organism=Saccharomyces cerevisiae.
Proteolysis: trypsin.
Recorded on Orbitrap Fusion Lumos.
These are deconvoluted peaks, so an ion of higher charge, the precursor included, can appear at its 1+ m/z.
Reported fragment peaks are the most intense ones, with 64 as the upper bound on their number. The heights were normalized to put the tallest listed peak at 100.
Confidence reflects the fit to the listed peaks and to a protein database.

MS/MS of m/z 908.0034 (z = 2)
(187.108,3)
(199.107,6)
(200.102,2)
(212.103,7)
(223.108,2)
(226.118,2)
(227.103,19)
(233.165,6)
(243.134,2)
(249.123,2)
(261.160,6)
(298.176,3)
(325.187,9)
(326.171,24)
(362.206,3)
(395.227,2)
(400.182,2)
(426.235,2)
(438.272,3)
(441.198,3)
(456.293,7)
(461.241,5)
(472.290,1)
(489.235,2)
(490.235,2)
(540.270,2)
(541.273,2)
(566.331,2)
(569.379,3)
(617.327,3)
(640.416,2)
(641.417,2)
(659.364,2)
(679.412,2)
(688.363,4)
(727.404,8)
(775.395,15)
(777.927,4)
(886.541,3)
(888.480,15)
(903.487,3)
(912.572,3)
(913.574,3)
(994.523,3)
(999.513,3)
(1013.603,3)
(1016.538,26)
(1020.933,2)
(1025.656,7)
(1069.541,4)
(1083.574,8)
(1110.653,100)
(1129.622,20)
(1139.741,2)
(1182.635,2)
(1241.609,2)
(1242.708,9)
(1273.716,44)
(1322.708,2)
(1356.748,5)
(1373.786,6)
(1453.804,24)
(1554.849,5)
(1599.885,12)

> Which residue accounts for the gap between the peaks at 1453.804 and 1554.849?
Between the peaks lies a gap of 101.045, matching threonine (T), for which the residue mass is 101.048.

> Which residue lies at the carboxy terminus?
Arginine, symbol R.

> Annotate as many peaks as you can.
617.327 [y5], 688.363 [y6], 775.395 [y7], 888.480 [y8], 1016.538 [y9], 1129.622 [y10], 1242.708 [y11], 1356.748 [y12], 1453.804 [y13], 727.404 [y13^2+], 1554.849 [y14], 777.927 [y14^2+], 261.160 [b2], 362.206 [b3], 999.513 [y9-NH3], 233.165 [a2], 325.187 [internal PNL], 426.235 [internal TPNL], 438.272 [internal PNLL], 566.331 [internal PNLLQ], 679.412 [internal PNLLQI]

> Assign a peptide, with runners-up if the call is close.
IFTPNLLQISAAELER
Certainty: 0.99

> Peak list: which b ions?
b2 and b3.